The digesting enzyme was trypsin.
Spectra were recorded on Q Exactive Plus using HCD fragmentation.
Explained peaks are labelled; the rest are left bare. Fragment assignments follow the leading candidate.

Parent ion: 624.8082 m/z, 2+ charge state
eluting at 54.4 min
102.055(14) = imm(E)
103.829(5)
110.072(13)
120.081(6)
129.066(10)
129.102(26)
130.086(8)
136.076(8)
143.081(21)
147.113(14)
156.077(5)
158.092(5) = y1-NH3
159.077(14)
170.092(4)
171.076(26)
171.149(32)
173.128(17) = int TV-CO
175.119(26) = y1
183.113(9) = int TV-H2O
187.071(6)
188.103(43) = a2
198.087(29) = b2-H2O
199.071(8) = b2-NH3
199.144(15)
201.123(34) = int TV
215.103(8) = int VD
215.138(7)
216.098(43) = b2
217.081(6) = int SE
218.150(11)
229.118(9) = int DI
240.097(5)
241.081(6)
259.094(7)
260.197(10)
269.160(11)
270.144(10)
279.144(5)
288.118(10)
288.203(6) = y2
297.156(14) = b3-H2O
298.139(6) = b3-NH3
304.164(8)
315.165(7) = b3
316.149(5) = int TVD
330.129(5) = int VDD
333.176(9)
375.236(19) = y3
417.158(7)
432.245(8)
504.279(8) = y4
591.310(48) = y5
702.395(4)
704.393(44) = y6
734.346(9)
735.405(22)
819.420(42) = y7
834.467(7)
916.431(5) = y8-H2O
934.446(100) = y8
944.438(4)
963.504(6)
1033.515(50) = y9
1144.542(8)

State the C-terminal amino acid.
R, that is, arginine.

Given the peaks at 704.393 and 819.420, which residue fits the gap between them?
Gap of 115.027 observed, consistent with residue mass 115.027 for aspartate (D).

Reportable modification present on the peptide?
The answer is no.

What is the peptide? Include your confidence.
1. NTVDDISESLR (0.99)

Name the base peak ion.
m/z 934.446 is y8: the last 8 residues (DDISESLR), charge 1+.